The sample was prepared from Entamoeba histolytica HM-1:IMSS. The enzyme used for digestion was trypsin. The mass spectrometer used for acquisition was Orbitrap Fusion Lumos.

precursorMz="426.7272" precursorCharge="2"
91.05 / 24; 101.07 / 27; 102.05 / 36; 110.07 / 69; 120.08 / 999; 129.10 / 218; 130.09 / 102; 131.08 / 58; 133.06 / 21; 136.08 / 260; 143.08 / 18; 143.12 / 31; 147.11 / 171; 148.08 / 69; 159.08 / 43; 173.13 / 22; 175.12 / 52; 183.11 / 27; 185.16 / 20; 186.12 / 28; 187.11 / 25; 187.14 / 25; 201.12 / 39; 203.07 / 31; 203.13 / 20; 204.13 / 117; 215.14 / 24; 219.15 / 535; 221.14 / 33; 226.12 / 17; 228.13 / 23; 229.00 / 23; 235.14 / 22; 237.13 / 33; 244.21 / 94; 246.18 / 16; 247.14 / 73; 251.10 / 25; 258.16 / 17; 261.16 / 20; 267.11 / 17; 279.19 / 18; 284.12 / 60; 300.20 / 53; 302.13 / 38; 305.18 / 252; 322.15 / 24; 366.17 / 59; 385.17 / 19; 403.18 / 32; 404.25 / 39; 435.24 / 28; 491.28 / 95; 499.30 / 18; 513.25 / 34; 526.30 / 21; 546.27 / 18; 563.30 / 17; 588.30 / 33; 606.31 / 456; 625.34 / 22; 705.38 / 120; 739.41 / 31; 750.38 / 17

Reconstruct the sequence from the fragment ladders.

Taking the precursor at m/z 426.7272 with its charge of 2+, we get a neutral mass of 851.440 Da.

Here is the y series, read from the C-terminus and starting from water plus a proton (19.018):
y1 147.11: +128.09 = K
y2 204.13: +57.02 = G
y3 305.18: +101.05 = T
y4 404.25: +99.07 = V
y5 491.28: +87.03 = S
y6 606.31: +115.03 = D
y7 705.38: +99.07 = V
From the last y ion to the whole peptide (MH+): 147.07 = F

This spectrum was matched to FVDSVTGK, which has a computed mass of 851.439 Da.

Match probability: 0.99
Assignments: 120.08 is F immonium; 129.10 is y1-H2O; 130.09 is y1-NH3; 131.08 is int TG-CO; 147.11 is y1; 159.08 is int TG; 173.13 is int VT-CO; 183.11 is int VT-H2O; 186.12 is y2-H2O; 187.11 is y2-NH3; 201.12 is int VT; 203.07 is int DS; 204.13 is y2; 219.15 is a2; 247.14 is b2; 284.12 is int VDS-H2O; 302.13 is int VDS; 305.18 is y3; 403.18 is int DSVT; 404.25 is y4; 491.28 is y5; 588.30 is y6-H2O; 606.31 is y6; 705.38 is y7